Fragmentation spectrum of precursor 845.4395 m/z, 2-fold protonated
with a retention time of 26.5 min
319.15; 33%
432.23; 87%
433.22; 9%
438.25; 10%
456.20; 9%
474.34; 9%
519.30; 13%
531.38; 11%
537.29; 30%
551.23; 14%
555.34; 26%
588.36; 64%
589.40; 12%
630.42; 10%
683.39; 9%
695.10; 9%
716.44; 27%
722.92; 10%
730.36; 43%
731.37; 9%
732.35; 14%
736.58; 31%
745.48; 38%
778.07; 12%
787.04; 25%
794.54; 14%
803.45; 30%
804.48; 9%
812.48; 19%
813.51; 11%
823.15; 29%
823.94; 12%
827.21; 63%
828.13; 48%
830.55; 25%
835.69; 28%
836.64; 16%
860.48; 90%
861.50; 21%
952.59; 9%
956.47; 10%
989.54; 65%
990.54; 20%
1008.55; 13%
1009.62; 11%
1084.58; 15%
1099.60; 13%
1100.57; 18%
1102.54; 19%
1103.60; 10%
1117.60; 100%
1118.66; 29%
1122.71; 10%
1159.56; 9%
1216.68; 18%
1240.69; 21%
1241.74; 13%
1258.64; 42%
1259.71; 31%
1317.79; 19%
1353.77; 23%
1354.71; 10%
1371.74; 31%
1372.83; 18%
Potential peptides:
#1 TVTATVQEGSQGVLGSR (0.99)
Modifications: none
Error: -2.9 ppm
Explained intensity: 69%
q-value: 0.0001
Protein match: Uncharacterized protein (Tb11.18.0009, Q386U1)
Location: 286-302
Protein's organism: Trypanosoma brucei
Measured neutral mass: 1688.864 Da
Annotation:
y11: 1117.60
y9: 860.48
y4: 432.23
y10: 989.54
y6: 588.36
b13: 1258.64
y15²⁺: 745.48
y3: 319.15
b14: 1371.74
b13+i: 1259.71
y8: 803.45
y11+i: 1118.66
y7: 716.44
b6-H2O: 555.34
b8: 830.55
b14-H2O: 1353.77
y9+i: 861.50
b13-H2O: 1240.69
y10+i: 990.54
b11: 1102.54
b8-H2O: 812.48
y13: 1317.79
y12: 1216.68
b14+i: 1372.83
y11-NH3: 1100.57
b11-H2O: 1084.58
y11-H2O: 1099.60
b13-H2O+i: 1241.74
y6+i: 589.40
b8-H2O+i: 813.51
y5: 531.38
b11+i: 1103.60
b10-H2O: 956.47
y8+i: 804.48
b5-H2O: 456.20
b7-H2O: 683.39
b12: 1159.56
y4+i: 433.22
b5: 474.34
y14²⁺: 695.10

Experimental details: Sample: Trypanosoma brucei brucei TREU927. Experimental condition: strain: TREU927; material: affinity-purified mitoribosomal small subunit assembly intermediate. Digestion protease: trypsin. The peptides were measured on LTQ Orbitrap Elite. Fragment m/z values are accurate only to about 0.5.